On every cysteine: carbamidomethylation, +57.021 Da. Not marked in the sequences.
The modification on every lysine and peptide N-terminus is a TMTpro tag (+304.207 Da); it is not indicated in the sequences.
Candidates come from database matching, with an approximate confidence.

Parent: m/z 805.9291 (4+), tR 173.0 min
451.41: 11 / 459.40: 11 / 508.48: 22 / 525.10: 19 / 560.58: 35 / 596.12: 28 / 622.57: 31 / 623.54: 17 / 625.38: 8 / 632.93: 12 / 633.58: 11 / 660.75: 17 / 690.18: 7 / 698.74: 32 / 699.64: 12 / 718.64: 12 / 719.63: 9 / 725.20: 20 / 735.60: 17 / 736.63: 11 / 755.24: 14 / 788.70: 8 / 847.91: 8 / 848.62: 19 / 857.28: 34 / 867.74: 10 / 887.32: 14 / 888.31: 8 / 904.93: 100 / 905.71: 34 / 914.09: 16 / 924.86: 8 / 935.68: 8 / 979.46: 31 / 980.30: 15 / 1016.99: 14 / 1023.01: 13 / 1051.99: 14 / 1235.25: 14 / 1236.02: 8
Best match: AQNSTELAAEEYTLMSIDTIINGK
Confidence in the match: fairly high, 90%
Elemental formula: C127[13C]14H232N30[15N]4O48S | Theoretical neutral mass: 3219.6830 Da | Precursor error: +1.3 ppm | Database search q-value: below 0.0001 | Protein match: Glutamate--cysteine ligase catalytic subunit (GCLC, P48506) | Taxon: Homo sapiens | Precursor neutral mass: 3219.687 Da | Order not fixed by the main ion series: A1-E6, Y12-T13, S16-T19
What each peak is: y1 at 451.41 | y2 at 508.48 | y3 at 622.57 | y4 at 735.60 | y5 at 848.62 | y9(2+) at 632.93 | y10(2+) at 698.74 | y11(2+) at 755.24 | y13(2+) at 887.32 | y16(2+) at 1051.99 | b6 at 935.68 | b7(2+) at 525.10 | b8(2+) at 560.58 | b9(2+) at 596.12 | b13(2+) at 857.28 | b15(2+) at 979.46 | y4-NH3 at 718.64 | b5-H2O at 788.70 | b13-H2O(2+) at 847.91 | b14-H2O(2+) at 904.93

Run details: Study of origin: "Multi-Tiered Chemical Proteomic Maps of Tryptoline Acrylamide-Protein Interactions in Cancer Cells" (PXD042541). Sampled organism(s): Homo sapiens. The sample: strain: Ramos; material: cells. Digested with trypsin. Fragmentation: CID. Fragment masses are of low resolution, good to about 0.5 m/z.